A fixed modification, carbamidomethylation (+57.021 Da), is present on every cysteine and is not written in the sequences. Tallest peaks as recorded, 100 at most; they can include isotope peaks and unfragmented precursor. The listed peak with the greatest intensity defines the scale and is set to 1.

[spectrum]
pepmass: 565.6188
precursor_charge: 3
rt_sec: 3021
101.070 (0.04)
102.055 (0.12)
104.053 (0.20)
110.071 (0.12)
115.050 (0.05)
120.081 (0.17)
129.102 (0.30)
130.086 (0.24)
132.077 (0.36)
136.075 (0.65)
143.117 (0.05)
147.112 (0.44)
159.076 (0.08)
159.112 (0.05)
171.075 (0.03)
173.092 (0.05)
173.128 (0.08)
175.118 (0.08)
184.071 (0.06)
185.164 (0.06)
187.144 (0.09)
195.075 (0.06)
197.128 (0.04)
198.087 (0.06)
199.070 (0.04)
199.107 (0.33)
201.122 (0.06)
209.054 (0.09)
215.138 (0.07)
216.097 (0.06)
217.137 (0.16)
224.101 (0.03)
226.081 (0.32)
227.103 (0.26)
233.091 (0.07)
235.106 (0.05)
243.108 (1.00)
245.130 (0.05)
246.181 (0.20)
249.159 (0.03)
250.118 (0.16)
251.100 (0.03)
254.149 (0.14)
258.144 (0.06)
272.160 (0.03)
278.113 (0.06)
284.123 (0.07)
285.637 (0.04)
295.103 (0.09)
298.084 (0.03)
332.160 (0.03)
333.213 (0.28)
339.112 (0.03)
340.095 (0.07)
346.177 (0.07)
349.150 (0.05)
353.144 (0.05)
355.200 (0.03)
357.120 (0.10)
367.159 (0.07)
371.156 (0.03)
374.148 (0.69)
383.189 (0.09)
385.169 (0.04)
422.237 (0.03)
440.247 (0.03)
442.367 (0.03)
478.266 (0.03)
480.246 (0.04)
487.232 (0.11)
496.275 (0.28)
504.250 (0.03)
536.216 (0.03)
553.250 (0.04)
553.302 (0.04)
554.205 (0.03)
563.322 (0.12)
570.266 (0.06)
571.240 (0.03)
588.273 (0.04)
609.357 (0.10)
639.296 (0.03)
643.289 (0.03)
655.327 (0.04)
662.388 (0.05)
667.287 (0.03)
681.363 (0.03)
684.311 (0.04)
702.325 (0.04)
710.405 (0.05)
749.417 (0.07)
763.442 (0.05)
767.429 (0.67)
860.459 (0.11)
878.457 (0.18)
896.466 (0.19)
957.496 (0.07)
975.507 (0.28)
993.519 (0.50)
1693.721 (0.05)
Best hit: NQMITNPEGTIYSVK, confident
Theoretical neutral mass: 1693.8345 Da | Precursor mass error: +0.0 ppm | Intensity explained: 73% | Bonds covered: 13 of 14 | Observed mass: 1693.835 Da | Order taken from the database: N1-Q2
Peak labels: 147.112 [y1], 246.181 [y2], 333.213 [y3], 496.275 [y4], 609.357 [y5], 710.405 [y6], 767.429 [y7], 896.466 [y8], 993.519 [y9], 243.108 [b2], 374.148 [b3], 487.232 [b4], 588.273 [b5], 702.325 [b6], 129.102 [y1-H2O], 130.086 [y1-NH3], 478.266 [y4-H2O], 749.417 [y7-H2O], 878.457 [y8-H2O], 975.507 [y9-H2O], 226.081 [b2-NH3], 357.120 [b3-NH3], 570.266 [b5-H2O], 684.311 [b6-H2O], 159.076 [int GT], 187.144 [int IT-CO], 197.128 [int IT-H2O], 198.087 [int TN-H2O], 199.107 [int PE-CO], 215.138 [int IT], 216.097 [int TN], 217.137 [int MI-CO], 227.103 [int PE], 233.091 [int YS-H2O], 245.130 [int MI], 251.100 [int YS], 254.149 [int GTI-H2O], 272.160 [int GTI], 284.123 [int PEG], 346.177 [int MIT], 385.169 [int PEGT], 101.070 [imm Q], 102.055 [imm E], 104.053 [imm M], 136.075 [imm Y]

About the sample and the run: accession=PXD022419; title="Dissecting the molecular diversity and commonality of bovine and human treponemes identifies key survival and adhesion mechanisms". Sample details: material: cell pellet. Proteolysis was carried out with trypsin. Data were collected on Q Exactive.